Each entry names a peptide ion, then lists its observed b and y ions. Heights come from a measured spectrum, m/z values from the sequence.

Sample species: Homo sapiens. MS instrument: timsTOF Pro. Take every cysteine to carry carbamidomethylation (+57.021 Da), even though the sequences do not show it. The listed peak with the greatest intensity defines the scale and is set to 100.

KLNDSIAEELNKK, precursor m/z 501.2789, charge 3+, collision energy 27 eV
242.186,58(b2) 336.190,100(b6++)
356.229,37(b3) 471.256,27(b4)
500.751,46(b9++) 502.335,18(y4)
558.288,16(b5) 614.314,48(b11++)
630.825,56(y11++) 671.372,39(b6)
678.362,35(b12++) 687.367,41(y12++)
742.409,28(b7) 1146.600,15(y10)

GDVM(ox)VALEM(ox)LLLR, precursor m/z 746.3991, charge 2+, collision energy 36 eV
272.124,28(b3) 288.203,24(y2)
401.287,22(y3) 419.159,49(b4)
514.371,33(y4) 518.228,67(b5)
589.265,73(b6) 661.407,100(y5)
702.349,30(b7) 790.449,47(y6)
903.533,26(y7) 974.570,54(y8)
978.427,18(b9) 1073.639,20(y9)
1091.511,20(b10) 1220.674,20(y10)

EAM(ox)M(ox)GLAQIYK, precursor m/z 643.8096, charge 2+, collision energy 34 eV
310.176,100(y2) 348.122,37(b3)
423.260,50(y3) 495.158,66(b4)
551.319,56(y4) 622.356,43(y5)
665.263,35(b6) 735.440,26(y6)
792.461,86(y7) 864.359,38(b8)
939.497,24(y8) 1086.532,10(y9)

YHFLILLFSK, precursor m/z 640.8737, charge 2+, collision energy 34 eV
234.145,20(y2) 301.130,100(b2)
381.213,31(y3) 448.198,36(b3)
494.297,29(y4) 561.282,23(b4)
607.381,19(y5) 674.366,30(b5)
720.465,18(y6) 787.450,21(b6)
833.549,19(y7) 900.534,15(b7)
980.618,22(y8)

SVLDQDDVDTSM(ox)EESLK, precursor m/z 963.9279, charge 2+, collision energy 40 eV
300.192,79(b3) 347.229,55(y3)
415.219,62(b4) 543.277,68(b5)
605.314,46(y5) 658.304,57(b6)
773.331,16(b7) 839.382,47(y7)
872.400,46(b8) 940.429,33(y8)
987.427,29(b9) 1055.456,100(y9)
1269.552,57(y11) 1384.578,29(y12)
1512.637,34(y13) 1627.664,87(y14)

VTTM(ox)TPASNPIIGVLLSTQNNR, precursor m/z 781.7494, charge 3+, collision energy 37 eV
403.205,41(y3) 449.206,47(b4)
531.263,32(y4) 550.254,61(b5)
632.311,51(y5) 712.915,38(y13++)
718.344,41(b7) 719.343,81(y6)
832.427,100(y7) 897.497,73(y17++)
919.419,21(b9) 945.511,31(y8)
1044.580,18(y9) 1101.601,15(y10)
1214.685,32(y11) 1242.640,25(b12)

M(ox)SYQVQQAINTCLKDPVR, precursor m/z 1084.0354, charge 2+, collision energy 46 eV
371.240,100(y3) 398.138,21(b3)
486.267,32(y4) 526.197,56(b4)
614.362,11(y5) 625.265,50(b5)
753.324,9(b6) 881.382,45(b7)
887.477,64(y7) 952.419,45(b8)
988.524,11(y8) 1065.503,25(b9)
1102.567,20(y9) 1179.546,30(b10)
1215.651,30(y10) 1414.747,22(y12)

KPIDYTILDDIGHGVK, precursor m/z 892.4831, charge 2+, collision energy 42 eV
226.155,82(b2) 303.203,65(y3)
339.239,80(b3) 440.262,67(y4)
454.266,86(b4) 497.283,100(y5)
610.367,100(y6) 617.329,50(b5)
718.377,69(b6) 725.394,81(y7)
831.461,56(b7) 840.421,82(y8)
944.545,81(b8) 953.505,55(y9)
1059.572,46(b9) 1066.589,85(y10)
1167.637,31(y11) 1174.599,61(b10)
1287.683,12(b11) 1330.700,13(y12)
1445.727,30(y13) 1481.763,25(b13)
1558.811,12(y14)

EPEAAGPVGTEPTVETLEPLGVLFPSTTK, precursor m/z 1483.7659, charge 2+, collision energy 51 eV
533.293,77(y5) 555.241,58(b6)
680.361,100(y6) 793.445,27(y7)
808.384,47(b9) 892.514,16(y8)
909.431,47(b10) 949.535,44(y9)
1038.474,91(b11) 1159.672,61(y11)
1631.889,72(y15)

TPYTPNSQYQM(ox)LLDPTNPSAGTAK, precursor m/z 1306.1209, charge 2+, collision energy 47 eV
362.171,84(b3) 376.219,51(y4)
463.219,60(b4) 631.341,100(y7)
745.384,38(y8) 943.484,98(y10)
1052.468,18(b9) 1058.511,51(y11)
1171.595,24(y12) 1327.562,22(b11)
1553.730,49(b13) 1668.757,44(b14)

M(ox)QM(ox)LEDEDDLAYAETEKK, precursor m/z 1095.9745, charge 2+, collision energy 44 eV
275.208,65(y2) 276.101,55(b2)
423.137,66(b3) 505.298,100(y4)
536.221,77(b4) 634.341,92(y5)
665.263,82(b5) 705.378,60(y6)
780.290,57(b6) 868.441,44(y7)
909.333,52(b7) 939.478,25(y8)
1024.360,89(b8) 1052.562,11(y9)
1139.387,88(b9) 1167.589,15(y10)
1411.659,12(y12)

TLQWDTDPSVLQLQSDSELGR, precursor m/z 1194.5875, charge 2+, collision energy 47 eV
343.198,100(b3) 474.267,64(y4)
529.277,58(b4) 561.299,62(y5)
644.304,84(b5) 676.326,52(y6)
745.352,47(b6) 763.358,82(y7)
860.378,39(b7) 891.417,41(y8)
957.431,11(b8) 1004.501,11(y9)
1044.463,61(b9) 1132.559,42(y10)
1143.532,73(b10) 1245.643,28(y11)
1256.616,69(b11) 1384.674,11(b12)
1643.823,25(y15)